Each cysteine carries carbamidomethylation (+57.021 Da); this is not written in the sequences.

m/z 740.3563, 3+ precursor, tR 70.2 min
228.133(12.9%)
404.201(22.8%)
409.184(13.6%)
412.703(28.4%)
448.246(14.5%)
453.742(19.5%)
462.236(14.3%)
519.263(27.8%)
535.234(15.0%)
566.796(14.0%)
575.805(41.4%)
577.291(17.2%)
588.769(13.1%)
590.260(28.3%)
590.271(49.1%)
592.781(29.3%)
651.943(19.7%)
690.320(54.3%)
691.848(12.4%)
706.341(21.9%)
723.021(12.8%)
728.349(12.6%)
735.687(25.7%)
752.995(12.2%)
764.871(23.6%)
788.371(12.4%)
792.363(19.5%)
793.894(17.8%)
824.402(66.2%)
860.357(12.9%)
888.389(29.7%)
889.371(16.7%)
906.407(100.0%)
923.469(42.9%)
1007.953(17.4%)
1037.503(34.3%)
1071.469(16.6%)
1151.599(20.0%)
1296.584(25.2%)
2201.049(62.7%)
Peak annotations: 590.271 -> y4+, 792.363 -> y6+, 906.407 -> y7+, 535.234 -> y8++, 1296.584 -> y10+, 824.402 -> b7+, 412.703 -> b7++, 923.469 -> b8+, 462.236 -> b8++, 1037.503 -> b9+, 519.263 -> b9++, 575.805 -> b10++, 764.871 -> b13++, 888.389 -> y7-H2O+, 889.371 -> y7-NH3+, 706.341 -> b6-NH3+, 566.796 -> b10-H2O++, 228.133 -> int NL, 409.184 -> int FFN
Possible peptides:
1. SRFFNATVNLYNTTWNDR 90%
Mods: none
Formula: C99H143N29O30
Theoretical neutral mass: 2218.0556 Da
Precursor mass error: -3.8 ppm
Bond coverage: 8 of 17
Measured neutral mass: 2218.047 Da

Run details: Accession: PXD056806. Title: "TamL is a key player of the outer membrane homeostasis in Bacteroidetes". The sample was sourced from Flavobacterium johnsoniae. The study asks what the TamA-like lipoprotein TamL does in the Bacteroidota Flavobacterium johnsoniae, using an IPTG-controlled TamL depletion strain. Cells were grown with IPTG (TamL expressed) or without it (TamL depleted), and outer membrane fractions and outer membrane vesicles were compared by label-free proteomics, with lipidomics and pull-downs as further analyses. Sample details: medium: CYE medium. Proteolysis was carried out with trypsin. Mass spectrometer used: timsTOF Pro.